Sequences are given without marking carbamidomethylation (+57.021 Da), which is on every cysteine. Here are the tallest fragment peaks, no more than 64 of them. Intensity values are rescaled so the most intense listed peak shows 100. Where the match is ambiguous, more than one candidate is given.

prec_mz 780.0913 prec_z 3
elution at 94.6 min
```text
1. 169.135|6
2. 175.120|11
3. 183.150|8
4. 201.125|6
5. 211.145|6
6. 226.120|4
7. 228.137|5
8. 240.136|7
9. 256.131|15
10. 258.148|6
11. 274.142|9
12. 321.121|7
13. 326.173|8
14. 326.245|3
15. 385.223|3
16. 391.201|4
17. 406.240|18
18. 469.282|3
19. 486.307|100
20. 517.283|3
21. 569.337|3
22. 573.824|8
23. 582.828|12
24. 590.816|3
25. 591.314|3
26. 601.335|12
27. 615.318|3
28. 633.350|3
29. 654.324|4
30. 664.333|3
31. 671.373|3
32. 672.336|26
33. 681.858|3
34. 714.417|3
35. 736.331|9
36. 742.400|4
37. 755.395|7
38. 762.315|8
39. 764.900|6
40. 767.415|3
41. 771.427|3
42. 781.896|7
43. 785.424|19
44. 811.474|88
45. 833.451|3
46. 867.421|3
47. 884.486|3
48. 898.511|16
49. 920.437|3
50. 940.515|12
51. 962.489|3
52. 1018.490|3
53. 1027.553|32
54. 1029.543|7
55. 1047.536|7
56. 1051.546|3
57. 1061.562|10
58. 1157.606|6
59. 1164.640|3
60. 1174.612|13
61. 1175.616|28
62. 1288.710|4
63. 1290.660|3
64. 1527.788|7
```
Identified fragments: 175.120 is y1, 486.307 is y4, 601.335 is y5, 714.417 is y6, 811.474 is y7, 406.240 is y7++, 940.515 is y8, 1027.553 is y9, 1174.612 is y10, 258.148 is b2, 1051.546 is b9, 1164.640 is b10, 582.828 is b10++, 1527.788 is b13, 469.282 is y4-NH3, 1157.606 is y10-NH3, 240.136 is b2-H2O, 517.283 is b9-H2O++, 573.824 is b10-H2O++, 755.395 is b13-H2O++, 183.150 is internal PL-CO, 211.145 is internal PL, 326.173 is internal PLD
Match: EKTHNKIEALFSEPLDPLTR
Estimated probability: 99%
Mods: none; Formula: C104H168N28O33; Precursor mass error: +8.2 ppm; Bond coverage: 10 of 19; Neutral mass: 2337.252 Da

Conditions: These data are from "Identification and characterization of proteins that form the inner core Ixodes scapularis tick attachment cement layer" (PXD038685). Species listed for the study: Ixodes scapularis and Oryctolagus cuniculus. The sample: extract: urea protein extract, trypsin digest. Digest: trypsin. The instrument was Q Exactive HF.